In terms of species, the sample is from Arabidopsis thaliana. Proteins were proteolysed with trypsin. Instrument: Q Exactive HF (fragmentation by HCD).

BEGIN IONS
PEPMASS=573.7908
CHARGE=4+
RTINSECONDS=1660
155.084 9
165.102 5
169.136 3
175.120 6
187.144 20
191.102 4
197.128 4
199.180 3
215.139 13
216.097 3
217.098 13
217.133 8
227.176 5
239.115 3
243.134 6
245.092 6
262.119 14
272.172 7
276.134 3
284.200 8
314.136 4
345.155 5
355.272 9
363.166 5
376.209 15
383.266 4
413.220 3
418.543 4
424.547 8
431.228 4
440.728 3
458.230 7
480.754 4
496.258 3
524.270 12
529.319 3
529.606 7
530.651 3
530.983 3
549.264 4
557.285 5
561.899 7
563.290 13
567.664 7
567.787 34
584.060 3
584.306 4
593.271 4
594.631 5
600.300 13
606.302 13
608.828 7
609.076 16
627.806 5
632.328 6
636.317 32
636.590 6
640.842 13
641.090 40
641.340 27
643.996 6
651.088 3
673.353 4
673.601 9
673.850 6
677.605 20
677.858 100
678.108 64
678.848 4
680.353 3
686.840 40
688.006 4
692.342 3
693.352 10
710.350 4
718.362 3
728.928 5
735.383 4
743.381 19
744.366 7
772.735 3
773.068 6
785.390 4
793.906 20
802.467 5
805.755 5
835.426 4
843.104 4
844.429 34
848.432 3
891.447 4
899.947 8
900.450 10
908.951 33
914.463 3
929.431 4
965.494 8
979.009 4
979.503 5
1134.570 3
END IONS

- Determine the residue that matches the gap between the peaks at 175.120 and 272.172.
  Observed difference: 97.052. Matching residue: proline (P). Residue mass: 97.053.

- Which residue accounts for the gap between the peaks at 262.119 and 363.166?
  A residue mass of 101.048, that of threonine (T), matches the observed gap of 101.047.

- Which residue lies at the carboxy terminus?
  Residue: arginine (R).

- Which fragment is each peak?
  175.120	y1
245.092	b2-NH3
262.119	b2
272.172	y2
345.155	b3-H2O
363.166	b3
424.547	y12³⁺
458.230	y13³⁺
480.754	y9²⁺
524.270	y10²⁺
529.606	y15³⁺
563.290	y16³⁺
567.787	y11²⁺
606.302	y17³⁺
627.806	y12-NH3²⁺
636.317	y12²⁺
643.996	y18³⁺
686.840	y13²⁺
718.362	y6-NH3
735.383	y6
743.381	y14²⁺
785.390	y15-NH3²⁺
793.906	y15²⁺
835.426	y16-H2O²⁺
844.429	y16²⁺
899.947	y17-H2O²⁺
900.450	y17-H2O²⁺ iso1
908.951	y17²⁺
965.494	y18²⁺
1134.570	y11

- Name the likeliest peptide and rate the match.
  1. FNTLETTLTHSSGPASYGRPR (99%)